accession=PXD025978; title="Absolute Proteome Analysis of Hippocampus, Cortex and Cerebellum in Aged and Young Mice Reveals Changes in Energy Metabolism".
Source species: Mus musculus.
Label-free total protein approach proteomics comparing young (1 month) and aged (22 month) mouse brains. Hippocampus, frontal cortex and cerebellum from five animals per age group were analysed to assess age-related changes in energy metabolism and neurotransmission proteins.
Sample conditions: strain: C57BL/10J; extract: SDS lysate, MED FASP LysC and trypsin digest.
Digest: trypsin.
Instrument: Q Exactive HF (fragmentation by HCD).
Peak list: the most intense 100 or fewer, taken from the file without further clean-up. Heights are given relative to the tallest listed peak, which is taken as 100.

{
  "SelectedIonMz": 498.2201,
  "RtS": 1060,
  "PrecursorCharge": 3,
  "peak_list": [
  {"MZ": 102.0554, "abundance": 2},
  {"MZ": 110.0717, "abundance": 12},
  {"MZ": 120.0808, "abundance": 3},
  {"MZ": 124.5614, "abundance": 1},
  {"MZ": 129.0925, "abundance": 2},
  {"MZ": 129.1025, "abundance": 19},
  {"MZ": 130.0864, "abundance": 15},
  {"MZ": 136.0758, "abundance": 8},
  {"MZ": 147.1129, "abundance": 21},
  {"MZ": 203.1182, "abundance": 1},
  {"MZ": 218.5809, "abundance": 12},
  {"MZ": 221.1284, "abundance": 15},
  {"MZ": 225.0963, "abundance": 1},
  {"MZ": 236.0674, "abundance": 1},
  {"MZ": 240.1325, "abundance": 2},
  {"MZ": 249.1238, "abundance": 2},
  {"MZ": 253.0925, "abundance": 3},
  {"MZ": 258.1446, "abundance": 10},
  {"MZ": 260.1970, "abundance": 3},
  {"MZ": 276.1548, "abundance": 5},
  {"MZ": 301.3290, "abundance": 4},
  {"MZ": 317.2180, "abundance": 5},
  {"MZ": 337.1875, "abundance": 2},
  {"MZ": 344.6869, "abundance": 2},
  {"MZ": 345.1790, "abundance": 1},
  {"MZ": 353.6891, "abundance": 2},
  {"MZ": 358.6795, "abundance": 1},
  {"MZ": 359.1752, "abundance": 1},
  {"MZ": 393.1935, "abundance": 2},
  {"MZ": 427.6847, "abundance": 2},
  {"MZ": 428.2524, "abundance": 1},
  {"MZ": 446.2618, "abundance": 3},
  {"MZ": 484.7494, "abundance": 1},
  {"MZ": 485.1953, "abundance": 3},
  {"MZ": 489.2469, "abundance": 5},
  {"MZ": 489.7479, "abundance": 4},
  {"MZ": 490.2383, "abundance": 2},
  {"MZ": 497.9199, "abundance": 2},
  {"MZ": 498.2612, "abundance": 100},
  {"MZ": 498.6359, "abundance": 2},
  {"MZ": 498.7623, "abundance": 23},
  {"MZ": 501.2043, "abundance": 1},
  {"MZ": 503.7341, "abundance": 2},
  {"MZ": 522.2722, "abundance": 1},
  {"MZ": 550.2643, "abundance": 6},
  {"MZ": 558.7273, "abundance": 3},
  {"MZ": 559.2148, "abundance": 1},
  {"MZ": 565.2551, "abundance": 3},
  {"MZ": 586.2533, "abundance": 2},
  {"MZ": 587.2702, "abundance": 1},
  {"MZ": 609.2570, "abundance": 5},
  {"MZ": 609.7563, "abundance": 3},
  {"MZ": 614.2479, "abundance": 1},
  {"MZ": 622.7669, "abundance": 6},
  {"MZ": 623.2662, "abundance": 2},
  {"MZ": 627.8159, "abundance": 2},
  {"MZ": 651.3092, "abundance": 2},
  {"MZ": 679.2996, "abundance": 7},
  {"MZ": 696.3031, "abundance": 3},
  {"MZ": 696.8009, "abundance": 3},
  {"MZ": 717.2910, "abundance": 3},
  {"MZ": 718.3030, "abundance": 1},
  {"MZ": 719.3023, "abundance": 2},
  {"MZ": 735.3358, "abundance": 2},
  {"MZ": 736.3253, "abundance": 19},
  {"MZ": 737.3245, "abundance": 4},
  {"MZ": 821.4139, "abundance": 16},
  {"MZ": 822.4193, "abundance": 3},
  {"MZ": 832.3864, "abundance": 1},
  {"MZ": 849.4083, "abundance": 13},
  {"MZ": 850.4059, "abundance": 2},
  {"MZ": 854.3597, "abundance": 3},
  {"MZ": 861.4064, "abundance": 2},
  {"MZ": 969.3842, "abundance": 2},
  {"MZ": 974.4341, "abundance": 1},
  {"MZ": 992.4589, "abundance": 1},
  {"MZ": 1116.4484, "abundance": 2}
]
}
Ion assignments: y1 +K = 147.1129, y2 +E = 276.1548, y7 = 861.4064, y8 +M = 992.4589, y9 2+ +H = 565.2551, y10 2+ +D = 622.7669, y11 2+ +F = 696.3031, b2 +TF = 249.1238, b4 +DH = 501.2043, b10 2+ = 609.2570, y1-H2O = 129.1025, y1-NH3 = 130.0864, y2-H2O = 258.1446, y8-H2O = 974.4341, b5-H2O = 614.2479, a2 = 221.1284, imm E = 102.0554, imm H = 110.0717, imm F = 120.0808, b10 2+ M+1 = 609.7563, y10 2+ M+1 = 623.2662, y11 2+ M+1 = 696.8009
Suggested sequence: TFDHMARQDDEK
Match confidence: 0.99
Elemental formula: C61H93N19O23S
Mass error: -1.9 ppm
Cleavages seen: 7 of 11
Protein match: NudC domain-containing protein 3 (Nudcd3, Q8R1N4)
Organism: Mus musculus
Likely interfering peptide: RTYEEGLK (2+), giving y2 = 260.1970, y3 = 317.2180, y4 = 446.2618, b4 = 550.2643, b5 = 679.2996, b6 = 736.3253, b7 = 849.4083